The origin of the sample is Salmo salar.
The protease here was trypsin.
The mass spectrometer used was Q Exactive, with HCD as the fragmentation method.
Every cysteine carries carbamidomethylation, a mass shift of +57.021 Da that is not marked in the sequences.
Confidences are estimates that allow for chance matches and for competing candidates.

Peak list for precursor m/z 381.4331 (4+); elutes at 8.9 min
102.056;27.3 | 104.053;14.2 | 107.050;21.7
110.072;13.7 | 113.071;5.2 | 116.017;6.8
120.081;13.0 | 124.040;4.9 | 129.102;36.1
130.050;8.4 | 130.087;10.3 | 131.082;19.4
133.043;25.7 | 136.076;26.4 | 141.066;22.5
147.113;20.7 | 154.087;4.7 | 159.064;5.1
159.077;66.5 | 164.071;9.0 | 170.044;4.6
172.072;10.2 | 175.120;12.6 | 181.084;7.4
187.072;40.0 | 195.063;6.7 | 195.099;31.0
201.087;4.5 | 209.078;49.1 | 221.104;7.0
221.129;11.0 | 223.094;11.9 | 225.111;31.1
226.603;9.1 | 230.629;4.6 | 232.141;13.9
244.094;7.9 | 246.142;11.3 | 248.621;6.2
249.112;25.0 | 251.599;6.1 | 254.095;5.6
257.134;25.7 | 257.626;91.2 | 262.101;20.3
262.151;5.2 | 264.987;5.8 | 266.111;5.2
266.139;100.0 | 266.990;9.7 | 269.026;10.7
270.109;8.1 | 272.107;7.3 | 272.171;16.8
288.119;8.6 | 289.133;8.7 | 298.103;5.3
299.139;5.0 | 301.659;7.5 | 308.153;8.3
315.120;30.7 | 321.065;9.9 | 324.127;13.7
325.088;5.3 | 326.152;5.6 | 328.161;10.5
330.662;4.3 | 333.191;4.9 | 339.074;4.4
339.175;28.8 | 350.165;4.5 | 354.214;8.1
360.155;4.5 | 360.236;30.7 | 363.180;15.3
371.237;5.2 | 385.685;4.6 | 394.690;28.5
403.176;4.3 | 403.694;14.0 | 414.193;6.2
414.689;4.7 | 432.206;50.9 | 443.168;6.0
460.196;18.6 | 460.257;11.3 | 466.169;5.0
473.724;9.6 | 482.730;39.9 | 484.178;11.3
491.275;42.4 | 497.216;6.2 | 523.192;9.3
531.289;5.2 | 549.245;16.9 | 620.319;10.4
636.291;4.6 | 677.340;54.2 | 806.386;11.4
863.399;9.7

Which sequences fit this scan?
CKNGVTGEGEMGRK (confidence 0.99)

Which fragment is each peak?
147.113 [y1+ +K], 360.236 [y3+ +GR], 491.275 [y4+ +M], 246.142 [y4++], 620.319 [y5+ +E], 677.340 [y6+ +G], 339.175 [y6++], 806.386 [y7+ +E], 403.694 [y7++], 863.399 [y8+ +G], 432.206 [y8++], 482.730 [y9++ +T], 289.133 [b2+ +CK], 403.176 [b3+ +N], 460.196 [b4+ +G], 330.662 [b6++ +VT], 129.102 [y1-H2O+], 130.087 [y1-NH3+], 301.659 [y5-H2O++], 394.690 [y7-H2O++], 473.724 [y9-H2O++], 272.107 [b2-NH3+], 443.168 [b4-NH3+], 350.165 [b7-H2O++], 414.689 [b8-H2O++], 133.043 [a1+], 244.094 [int(GEG)], 270.109 [int(TGE-H2O)], 288.119 [int(TGE)], 102.056 [imm(E)], 104.053 [imm(M)]

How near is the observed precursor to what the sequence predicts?
theoretical_mz=381.4330; error=+0.3 ppm.

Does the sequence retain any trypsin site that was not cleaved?
The sequence shows 2: after K2 and R13.

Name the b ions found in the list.
b2, b3, b4 and b6.